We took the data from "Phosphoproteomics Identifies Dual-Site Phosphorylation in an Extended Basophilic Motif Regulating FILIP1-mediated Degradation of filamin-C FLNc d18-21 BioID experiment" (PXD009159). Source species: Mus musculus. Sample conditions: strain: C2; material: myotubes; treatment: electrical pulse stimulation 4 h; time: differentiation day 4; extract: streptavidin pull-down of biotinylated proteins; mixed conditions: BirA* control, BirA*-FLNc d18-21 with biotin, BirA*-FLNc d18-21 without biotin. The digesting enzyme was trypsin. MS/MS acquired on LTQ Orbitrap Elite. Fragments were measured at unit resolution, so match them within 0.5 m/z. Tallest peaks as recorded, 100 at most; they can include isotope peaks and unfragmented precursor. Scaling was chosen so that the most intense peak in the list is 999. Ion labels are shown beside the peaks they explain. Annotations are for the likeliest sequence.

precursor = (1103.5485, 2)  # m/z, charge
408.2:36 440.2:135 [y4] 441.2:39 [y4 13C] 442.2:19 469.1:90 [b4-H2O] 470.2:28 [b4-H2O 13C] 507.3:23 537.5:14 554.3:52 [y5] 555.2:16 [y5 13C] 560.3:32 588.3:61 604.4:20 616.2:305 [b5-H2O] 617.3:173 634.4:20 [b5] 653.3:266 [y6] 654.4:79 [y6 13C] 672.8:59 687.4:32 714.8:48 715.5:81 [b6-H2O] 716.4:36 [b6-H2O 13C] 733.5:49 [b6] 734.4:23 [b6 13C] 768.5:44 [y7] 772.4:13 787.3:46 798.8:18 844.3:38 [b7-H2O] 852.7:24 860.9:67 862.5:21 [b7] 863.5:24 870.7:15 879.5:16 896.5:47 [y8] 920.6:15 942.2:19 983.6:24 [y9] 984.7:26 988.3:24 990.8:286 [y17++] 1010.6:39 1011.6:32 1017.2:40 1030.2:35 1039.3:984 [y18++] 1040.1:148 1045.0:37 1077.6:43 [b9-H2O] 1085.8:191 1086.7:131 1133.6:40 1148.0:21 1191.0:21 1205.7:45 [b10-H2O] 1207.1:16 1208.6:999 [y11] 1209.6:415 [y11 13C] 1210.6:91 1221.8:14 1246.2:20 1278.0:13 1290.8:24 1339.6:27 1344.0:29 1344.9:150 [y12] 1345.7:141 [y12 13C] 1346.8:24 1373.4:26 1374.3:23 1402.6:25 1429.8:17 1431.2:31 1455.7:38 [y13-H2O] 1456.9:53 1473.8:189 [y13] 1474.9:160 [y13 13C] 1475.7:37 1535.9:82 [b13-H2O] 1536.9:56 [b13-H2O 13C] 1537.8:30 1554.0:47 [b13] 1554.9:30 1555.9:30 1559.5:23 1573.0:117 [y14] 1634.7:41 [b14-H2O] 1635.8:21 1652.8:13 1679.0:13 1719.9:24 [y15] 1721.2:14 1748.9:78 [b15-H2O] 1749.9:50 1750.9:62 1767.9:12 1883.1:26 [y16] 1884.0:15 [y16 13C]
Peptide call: EPPYFVEK(+8)PQSQDVNPGTR(+10), 0.99
Modified residues: a heavy SILAC label on K8 and a heavy SILAC label on R19
Chemical formula: C85[13C]12H146N20[15N]6O32
Share of listed intensity explained: 70%
Bond coverage: 14 of 18
Protein match: Titin (Ttn, A2ASS6)
Position in protein: 5654-5672
Protein's organism: Mus musculus